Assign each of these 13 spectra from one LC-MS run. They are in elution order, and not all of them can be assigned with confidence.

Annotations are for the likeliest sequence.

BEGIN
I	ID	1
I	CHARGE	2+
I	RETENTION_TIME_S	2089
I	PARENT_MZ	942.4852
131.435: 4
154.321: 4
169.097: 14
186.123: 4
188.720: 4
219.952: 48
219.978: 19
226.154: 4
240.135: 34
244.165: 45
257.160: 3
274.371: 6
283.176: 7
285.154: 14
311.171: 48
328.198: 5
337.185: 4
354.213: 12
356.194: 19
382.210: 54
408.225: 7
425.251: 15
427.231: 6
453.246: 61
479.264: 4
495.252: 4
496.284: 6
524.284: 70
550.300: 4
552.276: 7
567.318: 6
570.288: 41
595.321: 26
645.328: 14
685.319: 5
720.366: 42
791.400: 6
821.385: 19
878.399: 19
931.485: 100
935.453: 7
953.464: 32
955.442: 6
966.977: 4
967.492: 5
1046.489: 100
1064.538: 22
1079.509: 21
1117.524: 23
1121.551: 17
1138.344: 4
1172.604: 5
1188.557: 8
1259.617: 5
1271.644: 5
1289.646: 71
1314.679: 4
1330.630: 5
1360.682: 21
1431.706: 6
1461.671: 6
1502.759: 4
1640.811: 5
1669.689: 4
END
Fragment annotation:
- AP internal, 169.097
- y2-H2O, 226.154
- b3, 240.135
- y2, 244.165
- a4, 283.176
- AAAA internal, 285.154
- b4, 311.171
- a5, 354.213
- b5, 382.210
- a6, 425.251
- b6, 453.246
- PPK[Carbamidomethyl]D internal, 495.252
- a7, 496.284
- b7, 524.284
- y5-H2O, 552.276
- y5, 570.288
- b8, 595.321
- y12(2+), 645.328
- y6, 685.319
- y8, 967.492
- y9, 1064.538
- y10, 1121.551
- y12-H2O, 1271.644
- y12, 1289.646
- b15, 1314.679
- y13, 1360.682
- y14, 1431.706
- y15, 1502.759
- b18, 1640.811
Hits:
* AAPAAAAAPAGPPK[Carbamidomethyl]DPNDPK | 75%

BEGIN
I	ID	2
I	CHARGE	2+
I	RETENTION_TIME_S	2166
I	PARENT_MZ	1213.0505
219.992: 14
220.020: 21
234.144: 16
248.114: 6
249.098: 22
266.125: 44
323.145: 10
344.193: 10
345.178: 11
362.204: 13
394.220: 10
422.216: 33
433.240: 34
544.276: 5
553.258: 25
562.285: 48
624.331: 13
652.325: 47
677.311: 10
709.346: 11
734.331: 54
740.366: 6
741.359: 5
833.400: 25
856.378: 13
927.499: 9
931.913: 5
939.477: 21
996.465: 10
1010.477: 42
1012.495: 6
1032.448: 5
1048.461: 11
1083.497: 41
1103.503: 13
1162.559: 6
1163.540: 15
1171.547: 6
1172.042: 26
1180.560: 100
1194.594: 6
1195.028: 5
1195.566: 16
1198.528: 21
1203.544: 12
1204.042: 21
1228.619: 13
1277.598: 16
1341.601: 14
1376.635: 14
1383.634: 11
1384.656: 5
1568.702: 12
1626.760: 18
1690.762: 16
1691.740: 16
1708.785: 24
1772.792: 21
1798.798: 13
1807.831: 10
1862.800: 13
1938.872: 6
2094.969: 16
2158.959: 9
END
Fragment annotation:
- y2, 234.144
- b2-H2O, 248.114
- b2-NH3, 249.098
- b2, 266.125
- b3, 323.145
- y3-H2O, 344.193
- y3-NH3, 345.178
- y3, 362.204
- a4, 394.220
- b4, 422.216
- y4, 433.240
- y5-H2O, 544.276
- b5, 553.258
- y5, 562.285
- a6, 624.331
- b6, 652.325
- y6, 677.311
- b7, 709.346
- y7, 734.331
- y8, 833.400
- y9, 996.465
- prec-H2O(2+), 1203.544
- prec-H2O(2+) M+1, 1204.042
- b15, 1690.762
- b17, 1862.800
- y20, 2158.959
Hits:
* HQGVMVGMGQKDC[Carbamidomethyl]YVGDEAQSK with an M+1 precursor | 99%
Calculated mass: 2423.0668 Da
Species: Drosophila melanogaster

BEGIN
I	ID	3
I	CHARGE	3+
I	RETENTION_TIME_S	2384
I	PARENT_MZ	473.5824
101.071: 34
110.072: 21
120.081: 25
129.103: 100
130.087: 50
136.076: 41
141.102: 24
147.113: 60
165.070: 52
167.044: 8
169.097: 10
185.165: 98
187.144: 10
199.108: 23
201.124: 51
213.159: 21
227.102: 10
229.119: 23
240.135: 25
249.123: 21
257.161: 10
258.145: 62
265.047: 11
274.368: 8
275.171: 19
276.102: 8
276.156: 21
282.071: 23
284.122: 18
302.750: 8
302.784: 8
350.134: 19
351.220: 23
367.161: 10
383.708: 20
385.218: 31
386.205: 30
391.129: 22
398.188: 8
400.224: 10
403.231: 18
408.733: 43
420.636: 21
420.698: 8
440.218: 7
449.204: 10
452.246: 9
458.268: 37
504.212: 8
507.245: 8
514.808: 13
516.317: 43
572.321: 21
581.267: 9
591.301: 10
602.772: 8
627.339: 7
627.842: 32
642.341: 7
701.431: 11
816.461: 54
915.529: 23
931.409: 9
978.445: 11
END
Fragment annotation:
- immonium Q, 101.071
- y1-H2O, 129.103
- y1-NH3, 130.087
- y1, 147.113
- y2-H2O, 257.161
- y2-NH3, 258.145
- y2, 275.171
- b2, 276.102
- y5(2+), 351.220
- y3-H2O, 385.218
- y3-NH3, 386.205
- b3, 391.129
- y6-NH3(2+), 400.224
- y3, 403.231
- y6(2+), 408.733
- b4-CH4SO, 440.218
- y7(2+), 458.268
- b4, 504.212
- y8(2+), 514.808
- y4, 516.317
- y9(2+), 572.321
- y10-NH3(2+), 627.842
- y5, 701.431
- y6, 816.461
- y7, 915.529
Hits:
* M[Oxidation]QDLVDK[Carbamidomethyl]LQQK | 90%
Calculated mass: 1417.7235 Da

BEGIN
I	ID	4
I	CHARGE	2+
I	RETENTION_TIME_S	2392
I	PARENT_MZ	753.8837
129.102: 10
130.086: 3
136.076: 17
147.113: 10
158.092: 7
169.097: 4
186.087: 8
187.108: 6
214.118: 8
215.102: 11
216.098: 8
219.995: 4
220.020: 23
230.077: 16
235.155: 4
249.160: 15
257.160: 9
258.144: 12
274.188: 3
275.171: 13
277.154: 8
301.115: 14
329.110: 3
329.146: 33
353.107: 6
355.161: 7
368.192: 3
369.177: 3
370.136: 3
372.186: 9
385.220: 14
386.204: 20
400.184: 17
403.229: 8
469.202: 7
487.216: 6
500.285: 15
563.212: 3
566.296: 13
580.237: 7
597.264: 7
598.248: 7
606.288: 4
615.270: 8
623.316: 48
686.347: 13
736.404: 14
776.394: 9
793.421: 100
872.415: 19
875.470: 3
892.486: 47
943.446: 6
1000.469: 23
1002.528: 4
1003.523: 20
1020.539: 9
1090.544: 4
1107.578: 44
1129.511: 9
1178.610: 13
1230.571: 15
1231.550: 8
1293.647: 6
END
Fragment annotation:
- y1-H2O, 129.102
- y1-NH3, 130.086
- immonium Y, 136.076
- y1, 147.113
- b2, 214.118
- SQ internal, 216.098
- NN[Deamidated] internal, 230.077
- y2-H2O, 257.160
- y2-NH3, 258.144
- y2, 275.171
- NN[Deamidated]A internal, 301.115
- b3, 329.146
- a4, 372.186
- y3-H2O, 385.220
- y3-NH3, 386.204
- b4, 400.184
- y3, 403.229
- b5-H2O, 469.202
- b5, 487.216
- y4, 566.296
- b6-H2O, 597.264
- b6-NH3, 598.248
- y5-NH3, 606.288
- b6, 615.270
- y5, 623.316
- y6, 736.404
- y7-NH3, 776.394
- y7, 793.421
- y8-NH3, 875.470
- y8, 892.486
- y9-NH3, 1003.523
- y9, 1020.539
- y10-NH3, 1090.544
- y10, 1107.578
- y11, 1178.610
- y12, 1293.647
Hits:
* VNN[Deamidated]ASQVGLGYQQK | 75%
* VN[Deamidated]NASQVGLGYQQK | 20%
Species: Drosophila melanogaster

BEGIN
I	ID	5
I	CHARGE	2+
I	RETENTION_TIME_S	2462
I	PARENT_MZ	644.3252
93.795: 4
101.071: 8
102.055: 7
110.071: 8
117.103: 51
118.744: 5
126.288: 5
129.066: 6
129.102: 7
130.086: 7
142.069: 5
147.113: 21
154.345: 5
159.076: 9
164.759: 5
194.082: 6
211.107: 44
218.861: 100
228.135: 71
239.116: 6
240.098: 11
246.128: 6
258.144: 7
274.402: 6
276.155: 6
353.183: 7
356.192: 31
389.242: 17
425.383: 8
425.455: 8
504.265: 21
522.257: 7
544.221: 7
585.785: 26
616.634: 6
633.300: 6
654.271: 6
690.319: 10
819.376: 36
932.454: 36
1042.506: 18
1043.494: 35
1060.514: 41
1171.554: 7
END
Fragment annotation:
- immonium Q, 101.071
- immonium E, 102.055
- y1-H2O, 129.102
- y1-NH3, 130.086
- y1, 147.113
- b2-NH3, 211.107
- b2, 228.135
- y2-H2O, 258.144
- y2, 276.155
- b3, 356.192
- y3, 389.242
- y4, 504.265
- IE[Carbamidomethyl]ED internal, 544.221
- y9-H2O(2+), 585.785
- y6, 819.376
- y7, 932.454
- y8-H2O, 1042.506
- y8-NH3, 1043.494
- y8, 1060.514
- y9-NH3, 1171.554
Hits:
* VQQIE[Carbamidomethyl]EDLEK | 40%
* VQQIEE[Carbamidomethyl]DLEK | 35%

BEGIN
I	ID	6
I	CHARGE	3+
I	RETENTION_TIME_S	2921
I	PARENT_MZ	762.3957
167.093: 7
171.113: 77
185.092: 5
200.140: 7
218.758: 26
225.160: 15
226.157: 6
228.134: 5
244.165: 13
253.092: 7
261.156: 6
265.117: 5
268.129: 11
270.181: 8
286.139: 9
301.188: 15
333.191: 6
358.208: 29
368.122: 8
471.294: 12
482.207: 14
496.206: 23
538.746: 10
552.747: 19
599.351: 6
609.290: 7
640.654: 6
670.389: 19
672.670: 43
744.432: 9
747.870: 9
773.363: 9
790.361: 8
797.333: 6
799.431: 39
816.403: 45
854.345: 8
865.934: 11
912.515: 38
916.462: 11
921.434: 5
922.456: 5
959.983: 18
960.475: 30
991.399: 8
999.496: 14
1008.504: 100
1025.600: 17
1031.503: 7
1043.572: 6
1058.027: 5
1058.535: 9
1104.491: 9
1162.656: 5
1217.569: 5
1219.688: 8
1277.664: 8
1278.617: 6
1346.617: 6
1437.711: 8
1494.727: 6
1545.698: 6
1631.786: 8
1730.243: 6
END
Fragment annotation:
- b2, 171.113
- PS internal, 185.092
- y2-H2O, 226.157
- IGG internal, 228.134
- y2, 244.165
- PST-H2O internal, 268.129
- b3, 270.181
- PST internal, 286.139
- y3, 301.188
- y4, 358.208
- y5, 471.294
- y6, 599.351
- y7, 670.389
- y18(3+), 672.670
- y13(2+), 747.870
- y8, 799.431
- y14(2+), 816.403
- y15(2+), 865.934
- y9, 912.515
- y16(2+), 916.462
- y17(2+), 959.983
- y18-H2O(2+), 999.496
- y18(2+), 1008.504
- y10, 1025.600
- y19(2+), 1058.027
- y19(2+) M+1, 1058.535
- y11, 1219.688
- y13, 1494.727
- y14, 1631.786
Hits:
* VAVPSTVHC[Carbamidomethyl]DH[Carbamidomethyl]LIEAQIGGPK | 60%
* VAVPSTVHC[Carbamidomethyl]D[Carbamidomethyl]HLIEAQIGGPK | 10%

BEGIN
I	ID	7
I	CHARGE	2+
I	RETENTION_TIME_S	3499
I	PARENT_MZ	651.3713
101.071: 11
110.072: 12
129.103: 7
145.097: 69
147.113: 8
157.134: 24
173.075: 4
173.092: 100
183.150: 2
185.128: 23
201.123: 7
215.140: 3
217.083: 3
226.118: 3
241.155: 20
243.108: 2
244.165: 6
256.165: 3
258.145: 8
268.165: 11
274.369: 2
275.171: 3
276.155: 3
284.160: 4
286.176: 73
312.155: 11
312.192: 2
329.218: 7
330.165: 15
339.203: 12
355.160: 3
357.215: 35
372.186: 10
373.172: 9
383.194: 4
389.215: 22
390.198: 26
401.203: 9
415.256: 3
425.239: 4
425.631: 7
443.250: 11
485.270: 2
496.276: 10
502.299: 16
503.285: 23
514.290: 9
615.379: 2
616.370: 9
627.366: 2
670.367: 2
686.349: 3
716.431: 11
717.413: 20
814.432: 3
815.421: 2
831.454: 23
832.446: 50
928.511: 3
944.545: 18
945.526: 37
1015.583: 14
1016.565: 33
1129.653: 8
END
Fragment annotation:
- y1-H2O, 129.103
- a2, 145.097
- y1, 147.113
- AL-CO internal, 157.134
- b2, 173.092
- AL internal, 185.128
- TI internal, 215.140
- DT internal, 217.083
- ALA internal, 256.165
- y2-H2O, 258.145
- b3-H2O, 268.165
- y2, 276.155
- b3, 286.176
- IDT-H2O internal, 312.155
- a4, 329.218
- IDT internal, 330.165
- b4-H2O, 339.203
- b4, 357.215
- y3-H2O, 372.186
- y3-NH3, 373.172
- y3, 390.198
- AIDT internal, 401.203
- IDTI internal, 443.250
- y4-H2O, 485.270
- y4, 503.285
- y5, 616.370
- y6, 717.413
- y7-H2O, 814.432
- y7-NH3, 815.421
- y7, 832.446
- y8-NH3, 928.511
- y8, 945.526
- y9, 1016.565
- y10, 1129.653
Hits:
* TALAIDTIINQ[Deamidated]K | 60%
* TALAIDTIIN[Deamidated]QK | 35%
Species: Drosophila melanogaster

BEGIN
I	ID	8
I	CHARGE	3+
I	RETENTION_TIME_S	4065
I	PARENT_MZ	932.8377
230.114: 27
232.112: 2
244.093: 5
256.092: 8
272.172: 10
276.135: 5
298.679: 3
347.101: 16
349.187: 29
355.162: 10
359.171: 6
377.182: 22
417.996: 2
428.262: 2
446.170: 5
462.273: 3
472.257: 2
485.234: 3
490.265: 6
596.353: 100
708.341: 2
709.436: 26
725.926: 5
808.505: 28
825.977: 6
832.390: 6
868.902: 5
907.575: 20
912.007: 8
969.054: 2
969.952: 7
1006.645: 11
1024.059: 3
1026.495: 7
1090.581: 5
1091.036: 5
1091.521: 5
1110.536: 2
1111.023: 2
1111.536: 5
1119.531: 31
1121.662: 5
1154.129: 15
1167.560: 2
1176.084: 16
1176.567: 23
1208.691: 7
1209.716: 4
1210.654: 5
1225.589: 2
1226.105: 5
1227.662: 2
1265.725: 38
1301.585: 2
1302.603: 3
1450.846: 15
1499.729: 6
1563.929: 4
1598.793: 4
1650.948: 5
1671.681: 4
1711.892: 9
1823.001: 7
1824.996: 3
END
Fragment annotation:
- b3, 230.114
- DQ internal, 244.093
- y2, 272.172
- AGF internal, 276.135
- y6(2+), 298.679
- a4, 349.187
- b4-H2O, 359.171
- b4, 377.182
- y4, 428.262
- a5, 462.273
- b5-H2O, 472.257
- b5, 490.265
- y6, 596.353
- y7, 709.436
- y14(2+), 725.926
- y8, 808.505
- y16(2+), 825.977
- y9, 907.575
- y18(2+), 912.007
- y10, 1006.645
- y20-NH3(2+), 1024.059
- y11, 1121.662
- y23(2+), 1154.129
- y12, 1208.691
- y24(2+), 1210.654
- y13, 1265.725
- y14, 1450.846
- y15, 1563.929
- y16, 1650.948
- y18, 1823.001
Hits:
* TAGFIGADQLGDSLK[Carbamidomethyl]GSDVVVIPAGVPR | 90%
Calculated mass: 2795.4818 Da
Species: Drosophila melanogaster

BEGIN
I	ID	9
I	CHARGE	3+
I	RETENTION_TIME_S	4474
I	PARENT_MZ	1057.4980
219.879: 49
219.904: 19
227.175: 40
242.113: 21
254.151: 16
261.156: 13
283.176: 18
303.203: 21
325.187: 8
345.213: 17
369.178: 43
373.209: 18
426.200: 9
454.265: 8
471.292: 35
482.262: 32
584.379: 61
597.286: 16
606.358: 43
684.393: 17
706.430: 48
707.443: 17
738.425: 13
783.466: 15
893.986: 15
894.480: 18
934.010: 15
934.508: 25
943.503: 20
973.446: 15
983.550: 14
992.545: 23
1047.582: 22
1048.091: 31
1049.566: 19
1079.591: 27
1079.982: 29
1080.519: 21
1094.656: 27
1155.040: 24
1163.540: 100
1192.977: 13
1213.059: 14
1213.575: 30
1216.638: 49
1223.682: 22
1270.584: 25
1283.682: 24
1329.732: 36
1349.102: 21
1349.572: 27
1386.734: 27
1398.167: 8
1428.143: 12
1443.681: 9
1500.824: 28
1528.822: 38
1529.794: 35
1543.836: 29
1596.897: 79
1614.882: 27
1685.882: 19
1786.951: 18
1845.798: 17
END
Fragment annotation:
- y4, 482.262
- y5, 597.286
- y17(2+), 973.446
- y21(2+), 1163.540
- y22(2+), 1213.059
- y23(2+), 1270.584
Hits:
* GFIGPGVDVPAPDMGTGEREMSWIADTYAK with an M+3 precursor | 60%

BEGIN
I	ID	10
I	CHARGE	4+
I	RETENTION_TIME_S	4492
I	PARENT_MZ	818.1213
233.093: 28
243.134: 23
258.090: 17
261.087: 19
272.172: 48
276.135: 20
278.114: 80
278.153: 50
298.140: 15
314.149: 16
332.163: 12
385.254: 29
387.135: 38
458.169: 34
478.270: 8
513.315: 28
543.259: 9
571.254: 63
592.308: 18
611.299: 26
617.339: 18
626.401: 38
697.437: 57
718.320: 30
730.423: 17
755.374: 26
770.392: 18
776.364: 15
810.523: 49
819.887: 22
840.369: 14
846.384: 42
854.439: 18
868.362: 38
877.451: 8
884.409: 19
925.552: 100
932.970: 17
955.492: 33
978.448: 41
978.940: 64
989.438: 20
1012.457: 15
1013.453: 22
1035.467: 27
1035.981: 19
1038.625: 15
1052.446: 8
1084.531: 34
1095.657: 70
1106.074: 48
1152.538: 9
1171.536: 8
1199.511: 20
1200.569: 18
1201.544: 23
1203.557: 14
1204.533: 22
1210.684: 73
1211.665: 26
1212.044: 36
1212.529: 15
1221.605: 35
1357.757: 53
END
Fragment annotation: -
Hits: unidentified

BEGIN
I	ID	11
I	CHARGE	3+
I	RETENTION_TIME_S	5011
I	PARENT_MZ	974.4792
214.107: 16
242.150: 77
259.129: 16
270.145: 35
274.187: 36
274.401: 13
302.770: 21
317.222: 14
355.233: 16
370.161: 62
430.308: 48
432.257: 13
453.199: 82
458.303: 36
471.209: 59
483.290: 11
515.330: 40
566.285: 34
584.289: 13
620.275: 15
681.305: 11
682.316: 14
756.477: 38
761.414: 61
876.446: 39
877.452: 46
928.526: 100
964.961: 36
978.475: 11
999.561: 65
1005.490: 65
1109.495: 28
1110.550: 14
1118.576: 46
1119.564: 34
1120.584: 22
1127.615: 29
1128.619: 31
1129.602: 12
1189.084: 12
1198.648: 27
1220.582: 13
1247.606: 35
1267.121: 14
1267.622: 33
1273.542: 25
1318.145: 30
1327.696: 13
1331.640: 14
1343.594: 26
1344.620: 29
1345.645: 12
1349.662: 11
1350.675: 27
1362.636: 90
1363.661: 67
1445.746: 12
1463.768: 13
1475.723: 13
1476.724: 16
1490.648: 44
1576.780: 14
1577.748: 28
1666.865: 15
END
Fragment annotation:
- LGA internal, 242.150
- b3-H2O, 270.145
- y2, 274.187
- QIL internal, 355.233
- y4, 458.303
- y5, 515.330
- b11(2+), 620.275
- y7, 756.477
- y9, 928.526
- y10, 999.561
- y11, 1127.615
- y11 M+1, 1128.619
- y21(2+), 1189.084
- y12, 1198.648
- y23(2+), 1267.121
- y23(2+) M+1, 1267.622
- y13, 1327.696
- b14-NH3, 1577.748
Hits:
* STVTGVEMFHQILEEAQAGDQLGALVR, carrying a sodium ion in place of a proton (+21.982 Da) at an undetermined site | 40%

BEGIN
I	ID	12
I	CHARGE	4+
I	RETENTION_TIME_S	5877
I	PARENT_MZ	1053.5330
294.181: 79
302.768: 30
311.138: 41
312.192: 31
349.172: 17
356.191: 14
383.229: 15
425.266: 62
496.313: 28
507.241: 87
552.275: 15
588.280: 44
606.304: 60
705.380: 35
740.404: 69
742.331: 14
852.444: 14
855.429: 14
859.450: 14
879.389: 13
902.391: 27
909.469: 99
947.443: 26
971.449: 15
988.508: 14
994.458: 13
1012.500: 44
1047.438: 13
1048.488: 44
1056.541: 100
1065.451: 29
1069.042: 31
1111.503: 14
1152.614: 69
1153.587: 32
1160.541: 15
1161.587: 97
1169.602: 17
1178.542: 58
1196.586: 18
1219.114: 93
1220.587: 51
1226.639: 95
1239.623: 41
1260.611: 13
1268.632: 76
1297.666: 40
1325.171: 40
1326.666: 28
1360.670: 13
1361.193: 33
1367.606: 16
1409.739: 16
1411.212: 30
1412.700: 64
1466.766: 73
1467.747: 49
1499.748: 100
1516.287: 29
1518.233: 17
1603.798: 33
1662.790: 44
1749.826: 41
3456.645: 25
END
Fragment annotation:
- PLT-H2O internal, 294.181
- b2, 311.138
- PLT internal, 312.192
- PLTA internal, 383.229
- y3, 425.266
- PLTAL internal, 496.313
- y13(2+), 705.380
- y6, 740.404
- y7, 855.429
- b7, 902.391
- y18(2+), 1012.500
- b8-H2O, 1047.438
- b8, 1065.451
- y19(2+), 1069.042
- y10, 1152.614
- b9-H2O, 1160.541
- y21(2+), 1161.587
- b9, 1178.542
- y22(2+), 1219.114
- y11, 1239.623
- y23(2+), 1268.632
- y24(2+), 1325.171
- y25(2+), 1360.670
- y13, 1409.739
- y26(2+), 1411.212
- y14, 1466.766
- y27(2+), 1467.747
- y28(2+), 1516.287
- y15, 1603.798
Hits:
* YFTDLFDYLPLTALVDGQIFC[Carbamidomethyl]LHGGLSPSIDSLDHIR with an M+2 precursor | 99%
Calculated mass: 4208.0929 Da
Species: Drosophila melanogaster

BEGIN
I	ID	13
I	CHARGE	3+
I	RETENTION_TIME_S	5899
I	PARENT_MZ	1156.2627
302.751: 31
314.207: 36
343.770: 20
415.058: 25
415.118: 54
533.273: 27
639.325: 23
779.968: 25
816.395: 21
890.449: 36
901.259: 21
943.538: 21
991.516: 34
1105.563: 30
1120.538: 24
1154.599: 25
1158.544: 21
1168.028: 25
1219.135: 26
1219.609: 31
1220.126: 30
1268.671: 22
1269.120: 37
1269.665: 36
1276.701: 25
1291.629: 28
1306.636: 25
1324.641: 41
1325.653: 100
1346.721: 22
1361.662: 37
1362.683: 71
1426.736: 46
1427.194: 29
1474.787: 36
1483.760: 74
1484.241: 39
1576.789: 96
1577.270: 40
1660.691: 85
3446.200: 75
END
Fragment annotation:
- b3, 314.207
- y5, 533.273
- b7, 816.395
- y10, 1105.563
- y22(2+), 1220.126
- y23(2+), 1269.665
- y13, 1361.662
- y26(2+), 1427.194
- y14, 1474.787
- y27(2+), 1484.241
- y28(2+), 1577.270
Hits:
* SLIWNSDLVETLELQNLLANAQMTIVSAEAR and an aluminium ion in place of three protons (+23.958 Da), position not fixed by the fragments | 40%

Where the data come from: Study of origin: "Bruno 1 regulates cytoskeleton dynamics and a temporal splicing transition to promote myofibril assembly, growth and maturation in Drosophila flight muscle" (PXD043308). The specimen is from Drosophila melanogaster. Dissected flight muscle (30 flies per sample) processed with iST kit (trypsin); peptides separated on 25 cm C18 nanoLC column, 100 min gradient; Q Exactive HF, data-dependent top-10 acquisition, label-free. The sample: material: flight muscle. The protein sample was treated with trypsin for digestion. Precursors were fragmented using HCD; instrument: Q Exactive HF.